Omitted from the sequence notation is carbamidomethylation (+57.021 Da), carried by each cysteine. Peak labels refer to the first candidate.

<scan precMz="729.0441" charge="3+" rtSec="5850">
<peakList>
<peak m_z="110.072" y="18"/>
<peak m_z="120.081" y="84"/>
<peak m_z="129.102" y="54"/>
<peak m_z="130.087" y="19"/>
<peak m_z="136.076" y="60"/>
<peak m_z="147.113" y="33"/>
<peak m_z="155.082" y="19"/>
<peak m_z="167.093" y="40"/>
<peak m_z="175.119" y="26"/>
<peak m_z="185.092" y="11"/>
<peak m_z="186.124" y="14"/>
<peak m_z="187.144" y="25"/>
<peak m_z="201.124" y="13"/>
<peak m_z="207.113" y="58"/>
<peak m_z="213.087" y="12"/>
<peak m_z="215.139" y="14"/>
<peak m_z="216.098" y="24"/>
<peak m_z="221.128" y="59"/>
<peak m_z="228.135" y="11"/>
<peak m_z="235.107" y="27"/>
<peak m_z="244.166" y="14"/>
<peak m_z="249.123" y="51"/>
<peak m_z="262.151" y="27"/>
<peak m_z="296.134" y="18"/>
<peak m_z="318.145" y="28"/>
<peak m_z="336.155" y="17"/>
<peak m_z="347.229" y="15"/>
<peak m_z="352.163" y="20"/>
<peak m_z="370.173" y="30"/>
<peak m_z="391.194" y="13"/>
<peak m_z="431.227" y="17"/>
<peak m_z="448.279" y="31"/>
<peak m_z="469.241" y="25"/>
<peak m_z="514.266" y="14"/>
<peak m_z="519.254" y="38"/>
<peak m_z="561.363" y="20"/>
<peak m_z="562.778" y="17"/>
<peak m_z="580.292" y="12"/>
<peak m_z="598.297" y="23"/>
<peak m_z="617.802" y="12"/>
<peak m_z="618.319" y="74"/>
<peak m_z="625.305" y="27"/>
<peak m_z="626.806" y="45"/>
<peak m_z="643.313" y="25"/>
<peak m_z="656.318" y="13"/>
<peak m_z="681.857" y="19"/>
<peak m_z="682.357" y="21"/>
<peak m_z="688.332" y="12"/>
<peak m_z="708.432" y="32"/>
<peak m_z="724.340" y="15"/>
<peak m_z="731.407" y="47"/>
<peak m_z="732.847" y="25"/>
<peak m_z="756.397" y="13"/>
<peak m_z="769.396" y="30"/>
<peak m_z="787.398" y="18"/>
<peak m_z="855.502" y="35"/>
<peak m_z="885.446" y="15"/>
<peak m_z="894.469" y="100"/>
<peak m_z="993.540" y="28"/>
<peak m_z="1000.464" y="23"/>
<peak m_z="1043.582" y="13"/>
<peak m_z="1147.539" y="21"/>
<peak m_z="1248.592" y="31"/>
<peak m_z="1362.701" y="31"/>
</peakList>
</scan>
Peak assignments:
- 175.119: y1
- 262.151: y2
- 391.194: y3
- 519.254: y4
- 618.319: y5
- 731.407: y6
- 894.469: y7
- 993.540: y8
- 1362.701: y12
- 681.857: y12 2+
- 249.123: b2
- 431.227: b4-H2O
- 221.128: a2
- 370.173: internal-PGSQ
- 469.241: internal-PGSQV
- 120.081: immonium F
- 136.076: immonium Y
- 682.357: y12 2+ M+1
Match: TFVTTSSVPGSQVYLVQESR 99%
PTMs: none
Theoretical neutral mass: 2184.1063 Da
Precursor error: +1.9 ppm
Explained intensity: 42%
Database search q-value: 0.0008
Source protein: Myosin tail domain-containing protein (GEV33_012127, A0A8J6L999)
Observed mass: 2184.110 Da
Residues the ladder does not order: T1-F2, V3-V8, P9-Q12

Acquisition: The sample was obtained from Tenebrio molitor. Recorded for this sample: material: ovary; time: 1 days post-eclosion. Protease used: trypsin. MS instrument: Q Exactive HF | fragmentation: HCD.